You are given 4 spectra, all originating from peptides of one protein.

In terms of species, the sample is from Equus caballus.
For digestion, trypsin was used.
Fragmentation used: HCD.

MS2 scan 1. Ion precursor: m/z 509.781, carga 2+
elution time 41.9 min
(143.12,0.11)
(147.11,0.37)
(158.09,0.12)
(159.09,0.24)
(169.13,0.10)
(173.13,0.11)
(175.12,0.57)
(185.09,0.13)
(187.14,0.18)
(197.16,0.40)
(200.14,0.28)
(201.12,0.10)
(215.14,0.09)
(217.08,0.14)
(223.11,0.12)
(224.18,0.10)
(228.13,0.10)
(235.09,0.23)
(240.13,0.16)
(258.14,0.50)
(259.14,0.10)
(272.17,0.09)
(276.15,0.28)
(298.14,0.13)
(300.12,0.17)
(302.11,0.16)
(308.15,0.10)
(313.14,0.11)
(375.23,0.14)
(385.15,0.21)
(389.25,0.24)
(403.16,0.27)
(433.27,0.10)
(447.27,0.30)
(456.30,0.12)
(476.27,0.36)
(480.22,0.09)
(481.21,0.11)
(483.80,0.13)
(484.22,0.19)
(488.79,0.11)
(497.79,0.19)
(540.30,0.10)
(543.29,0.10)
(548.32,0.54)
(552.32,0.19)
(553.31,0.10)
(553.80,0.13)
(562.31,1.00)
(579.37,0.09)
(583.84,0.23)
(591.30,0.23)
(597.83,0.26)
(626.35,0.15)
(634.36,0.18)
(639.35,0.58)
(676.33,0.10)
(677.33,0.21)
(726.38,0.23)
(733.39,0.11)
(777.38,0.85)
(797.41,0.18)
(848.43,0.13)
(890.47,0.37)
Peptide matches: {"KIWDTVEK": "99%"}
Peak identities:
(143.12,0.11) [unassigned]
(147.11,0.37) [y(1)]
(158.09,0.12) [unassigned]
(159.09,0.24) [Imm-W]
(169.13,0.10) [unassigned]
(173.13,0.11) [unassigned]
(175.12,0.57) [unassigned]
(185.09,0.13) [unassigned]
(187.14,0.18) [unassigned]
(197.16,0.40) [unassigned]
(200.14,0.28) [unassigned]
(201.12,0.10) [unassigned]
(215.14,0.09) [unassigned]
(217.08,0.14) [unassigned]
(223.11,0.12) [unassigned]
(224.18,0.10) [b(2)-H2O]
(228.13,0.10) [unassigned]
(235.09,0.23) [unassigned]
(240.13,0.16) [unassigned]
(258.14,0.50) [y(2)-H2O]
(259.14,0.10) [unassigned]
(272.17,0.09) [unassigned]
(276.15,0.28) [y(2)]
(298.14,0.13) [unassigned]
(300.12,0.17) [unassigned]
(302.11,0.16) [unassigned]
(308.15,0.10) [unassigned]
(313.14,0.11) [unassigned]
(375.23,0.14) [y(3)]
(385.15,0.21) [int WDT-H2O]
(389.25,0.24) [unassigned]
(403.16,0.27) [int WDT]
(433.27,0.10) [unassigned]
(447.27,0.30) [unassigned]
(456.30,0.12) [unassigned]
(476.27,0.36) [y(4)]
(480.22,0.09) [unassigned]
(481.21,0.11) [unassigned]
(483.80,0.13) [unassigned]
(484.22,0.19) [unassigned]
(488.79,0.11) [unassigned]
(497.79,0.19) [unassigned]
(540.30,0.10) [unassigned]
(543.29,0.10) [b(4)]
(548.32,0.54) [unassigned]
(552.32,0.19) [unassigned]
(553.31,0.10) [unassigned]
(553.80,0.13) [unassigned]
(562.31,1.00) [unassigned]
(579.37,0.09) [unassigned]
(583.84,0.23) [unassigned]
(591.30,0.23) [y(5)]
(597.83,0.26) [unassigned]
(626.35,0.15) [unassigned]
(634.36,0.18) [unassigned]
(639.35,0.58) [unassigned]
(676.33,0.10) [unassigned]
(677.33,0.21) [unassigned]
(726.38,0.23) [b(6)-NH3]
(733.39,0.11) [unassigned]
(777.38,0.85) [y(6)]
(797.41,0.18) [unassigned]
(848.43,0.13) [unassigned]
(890.47,0.37) [y(7)]

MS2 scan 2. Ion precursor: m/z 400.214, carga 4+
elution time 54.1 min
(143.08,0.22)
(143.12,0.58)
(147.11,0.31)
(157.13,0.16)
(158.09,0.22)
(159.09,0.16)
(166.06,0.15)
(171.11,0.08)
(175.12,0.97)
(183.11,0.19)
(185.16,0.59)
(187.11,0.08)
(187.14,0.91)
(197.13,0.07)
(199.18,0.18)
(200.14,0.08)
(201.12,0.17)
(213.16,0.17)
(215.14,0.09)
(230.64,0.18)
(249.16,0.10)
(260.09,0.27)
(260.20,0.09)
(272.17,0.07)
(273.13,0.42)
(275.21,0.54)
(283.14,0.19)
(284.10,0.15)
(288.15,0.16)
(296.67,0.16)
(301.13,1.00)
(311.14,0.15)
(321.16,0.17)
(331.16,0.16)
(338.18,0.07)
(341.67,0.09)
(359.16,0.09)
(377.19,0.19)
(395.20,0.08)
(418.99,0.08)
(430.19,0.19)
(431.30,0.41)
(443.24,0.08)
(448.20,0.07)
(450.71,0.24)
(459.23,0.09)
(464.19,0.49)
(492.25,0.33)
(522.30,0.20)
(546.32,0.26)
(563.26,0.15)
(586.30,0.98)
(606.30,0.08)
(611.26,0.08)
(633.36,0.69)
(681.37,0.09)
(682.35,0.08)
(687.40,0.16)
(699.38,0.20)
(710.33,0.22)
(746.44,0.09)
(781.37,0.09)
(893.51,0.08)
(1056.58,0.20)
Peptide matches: {"AAVYHYFISDGVKK": "99%"}
Peak identities:
(143.08,0.22) [b(2)]
(143.12,0.58) [unassigned]
(147.11,0.31) [y(1)]
(157.13,0.16) [unassigned]
(158.09,0.22) [unassigned]
(159.09,0.16) [unassigned]
(166.06,0.15) [unassigned]
(171.11,0.08) [unassigned]
(175.12,0.97) [unassigned]
(183.11,0.19) [unassigned]
(185.16,0.59) [unassigned]
(187.11,0.08) [unassigned]
(187.14,0.91) [unassigned]
(197.13,0.07) [unassigned]
(199.18,0.18) [unassigned]
(200.14,0.08) [unassigned]
(201.12,0.17) [unassigned]
(213.16,0.17) [unassigned]
(215.14,0.09) [unassigned]
(230.64,0.18) [unassigned]
(249.16,0.10) [unassigned]
(260.09,0.27) [unassigned]
(260.20,0.09) [unassigned]
(272.17,0.07) [unassigned]
(273.13,0.42) [unassigned]
(275.21,0.54) [y(2)]
(283.14,0.19) [unassigned]
(284.10,0.15) [unassigned]
(288.15,0.16) [unassigned]
(296.67,0.16) [unassigned]
(301.13,1.00) [unassigned]
(311.14,0.15) [unassigned]
(321.16,0.17) [unassigned]
(331.16,0.16) [unassigned]
(338.18,0.07) [unassigned]
(341.67,0.09) [unassigned]
(359.16,0.09) [unassigned]
(377.19,0.19) [unassigned]
(395.20,0.08) [unassigned]
(418.99,0.08) [unassigned]
(430.19,0.19) [unassigned]
(431.30,0.41) [y(4)]
(443.24,0.08) [unassigned]
(448.20,0.07) [unassigned]
(450.71,0.24) [unassigned]
(459.23,0.09) [unassigned]
(464.19,0.49) [unassigned]
(492.25,0.33) [unassigned]
(522.30,0.20) [unassigned]
(546.32,0.26) [y(5)]
(563.26,0.15) [unassigned]
(586.30,0.98) [unassigned]
(606.30,0.08) [unassigned]
(611.26,0.08) [unassigned]
(633.36,0.69) [y(6)]
(681.37,0.09) [unassigned]
(682.35,0.08) [unassigned]
(687.40,0.16) [unassigned]
(699.38,0.20) [unassigned]
(710.33,0.22) [unassigned]
(746.44,0.09) [y(7)]
(781.37,0.09) [unassigned]
(893.51,0.08) [y(8)]
(1056.58,0.20) [y(9)]

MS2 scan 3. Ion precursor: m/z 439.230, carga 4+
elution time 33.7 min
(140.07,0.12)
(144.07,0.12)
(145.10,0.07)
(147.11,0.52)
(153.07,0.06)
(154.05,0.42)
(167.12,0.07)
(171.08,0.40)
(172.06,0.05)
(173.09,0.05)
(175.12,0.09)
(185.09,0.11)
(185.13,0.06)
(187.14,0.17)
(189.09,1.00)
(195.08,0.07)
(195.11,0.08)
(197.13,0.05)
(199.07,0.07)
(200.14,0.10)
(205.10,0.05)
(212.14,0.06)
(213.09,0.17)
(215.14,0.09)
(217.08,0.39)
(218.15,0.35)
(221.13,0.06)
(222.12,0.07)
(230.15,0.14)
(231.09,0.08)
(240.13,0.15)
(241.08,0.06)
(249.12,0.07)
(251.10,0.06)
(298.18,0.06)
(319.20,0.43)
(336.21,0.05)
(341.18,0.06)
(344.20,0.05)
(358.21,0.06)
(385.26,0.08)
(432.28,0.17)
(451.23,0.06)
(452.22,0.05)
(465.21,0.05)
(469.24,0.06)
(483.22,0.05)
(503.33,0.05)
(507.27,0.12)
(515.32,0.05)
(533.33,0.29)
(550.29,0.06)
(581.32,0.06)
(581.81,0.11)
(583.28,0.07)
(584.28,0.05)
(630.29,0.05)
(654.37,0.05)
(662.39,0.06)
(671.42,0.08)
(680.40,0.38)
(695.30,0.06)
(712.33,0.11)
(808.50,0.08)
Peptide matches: {"SEETKQNEKFTLTAK": "99%"}
Peak identities:
(140.07,0.12) [unassigned]
(144.07,0.12) [unassigned]
(145.10,0.07) [int TA-CO]
(147.11,0.52) [y(1)]
(153.07,0.06) [unassigned]
(154.05,0.42) [unassigned]
(167.12,0.07) [unassigned]
(171.08,0.40) [unassigned]
(172.06,0.05) [unassigned]
(173.09,0.05) [int TA]
(175.12,0.09) [unassigned]
(185.09,0.11) [unassigned]
(185.13,0.06) [unassigned]
(187.14,0.17) [int TL-CO]
(189.09,1.00) [a(2)]
(195.08,0.07) [unassigned]
(195.11,0.08) [unassigned]
(197.13,0.05) [int TL-H2O]
(199.07,0.07) [b(2)-H2O]
(200.14,0.10) [y(2)-H2O]
(205.10,0.05) [unassigned]
(212.14,0.06) [int TK-H2O]
(213.09,0.17) [unassigned]
(215.14,0.09) [int TL]
(217.08,0.39) [b(2)]
(218.15,0.35) [y(2)]
(221.13,0.06) [int FT-CO]
(222.12,0.07) [unassigned]
(230.15,0.14) [int TK]
(231.09,0.08) [unassigned]
(240.13,0.15) [unassigned]
(241.08,0.06) [unassigned]
(249.12,0.07) [int FT]
(251.10,0.06) [unassigned]
(298.18,0.06) [unassigned]
(319.20,0.43) [y(3)]
(336.21,0.05) [unassigned]
(341.18,0.06) [unassigned]
(344.20,0.05) [unassigned]
(358.21,0.06) [int TKQ]
(385.26,0.08) [unassigned]
(432.28,0.17) [y(4)]
(451.23,0.06) [unassigned]
(452.22,0.05) [unassigned]
(465.21,0.05) [unassigned]
(469.24,0.06) [unassigned]
(483.22,0.05) [unassigned]
(503.33,0.05) [unassigned]
(507.27,0.12) [unassigned]
(515.32,0.05) [y(5)-H2O]
(533.33,0.29) [y(5)]
(550.29,0.06) [unassigned]
(581.32,0.06) [y(10)-H2O^2]
(581.81,0.11) [y(10)-NH3^2]
(583.28,0.07) [unassigned]
(584.28,0.05) [unassigned]
(630.29,0.05) [unassigned]
(654.37,0.05) [y(11)^2]
(662.39,0.06) [y(6)-H2O]
(671.42,0.08) [unassigned]
(680.40,0.38) [y(6)]
(695.30,0.06) [unassigned]
(712.33,0.11) [unassigned]
(808.50,0.08) [y(7)]

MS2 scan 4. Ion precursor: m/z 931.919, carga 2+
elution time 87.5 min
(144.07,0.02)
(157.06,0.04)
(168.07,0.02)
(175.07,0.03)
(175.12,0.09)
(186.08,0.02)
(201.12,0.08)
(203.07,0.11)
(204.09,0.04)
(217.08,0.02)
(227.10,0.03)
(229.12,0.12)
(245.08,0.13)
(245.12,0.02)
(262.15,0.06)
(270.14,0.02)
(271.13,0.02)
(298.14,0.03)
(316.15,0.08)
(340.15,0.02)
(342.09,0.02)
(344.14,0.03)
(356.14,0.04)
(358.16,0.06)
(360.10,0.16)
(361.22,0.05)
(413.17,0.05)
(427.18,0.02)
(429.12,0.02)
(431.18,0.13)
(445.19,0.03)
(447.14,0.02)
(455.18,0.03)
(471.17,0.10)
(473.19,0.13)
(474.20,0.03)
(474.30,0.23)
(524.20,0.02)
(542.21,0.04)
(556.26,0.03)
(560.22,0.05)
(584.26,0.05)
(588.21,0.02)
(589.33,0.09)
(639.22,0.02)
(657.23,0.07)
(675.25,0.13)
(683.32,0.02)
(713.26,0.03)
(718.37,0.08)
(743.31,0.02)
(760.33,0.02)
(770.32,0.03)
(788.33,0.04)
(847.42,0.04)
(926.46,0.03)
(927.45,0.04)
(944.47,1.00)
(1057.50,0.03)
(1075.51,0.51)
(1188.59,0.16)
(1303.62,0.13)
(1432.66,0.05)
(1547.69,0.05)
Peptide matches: {"SDLDEDIMPEEDIVSR": "99%"}
Peak identities:
(144.07,0.02) [unassigned]
(157.06,0.04) [unassigned]
(168.07,0.02) [unassigned]
(175.07,0.03) [a(2)]
(175.12,0.09) [y(1)]
(186.08,0.02) [unassigned]
(201.12,0.08) [int DL-CO]
(203.07,0.11) [b(2)]
(204.09,0.04) [unassigned]
(217.08,0.02) [int DE-CO]
(227.10,0.03) [int PE]
(229.12,0.12) [int DL]
(245.08,0.13) [int DE]
(245.12,0.02) [y(2)-NH3]
(262.15,0.06) [y(2)]
(270.14,0.02) [unassigned]
(271.13,0.02) [unassigned]
(298.14,0.03) [b(3)-H2O]
(316.15,0.08) [b(3)]
(340.15,0.02) [int LDE-H2O]
(342.09,0.02) [int DED-H2O]
(344.14,0.03) [int DLD]
(356.14,0.04) [int PEE]
(358.16,0.06) [int LDE]
(360.10,0.16) [int DED]
(361.22,0.05) [y(3)]
(413.17,0.05) [b(4)-H2O]
(427.18,0.02) [unassigned]
(429.12,0.02) [unassigned]
(431.18,0.13) [b(4)]
(445.19,0.03) [unassigned]
(447.14,0.02) [unassigned]
(455.18,0.03) [unassigned]
(471.17,0.10) [int PEED]
(473.19,0.13) [int DLDE]
(474.20,0.03) [unassigned]
(474.30,0.23) [y(4)]
(524.20,0.02) [unassigned]
(542.21,0.04) [b(5)-H2O]
(556.26,0.03) [unassigned]
(560.22,0.05) [b(5)]
(584.26,0.05) [int PEEDI]
(588.21,0.02) [unassigned]
(589.33,0.09) [y(5)]
(639.22,0.02) [unassigned]
(657.23,0.07) [b(6)-H2O]
(675.25,0.13) [b(6)]
(683.32,0.02) [int PEEDIV]
(713.26,0.03) [unassigned]
(718.37,0.08) [y(6)]
(743.31,0.02) [unassigned]
(760.33,0.02) [a(7)]
(770.32,0.03) [b(7)-H2O]
(788.33,0.04) [b(7)]
(847.42,0.04) [y(7)]
(926.46,0.03) [y(8)-H2O]
(927.45,0.04) [y(8)-NH3]
(944.47,1.00) [y(8)]
(1057.50,0.03) [y(9)-H2O]
(1075.51,0.51) [y(9)]
(1188.59,0.16) [y(10)]
(1303.62,0.13) [y(11)]
(1432.66,0.05) [y(12)]
(1547.69,0.05) [y(13)]

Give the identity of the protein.
Complement C3 (C3, A0A9L0RG95).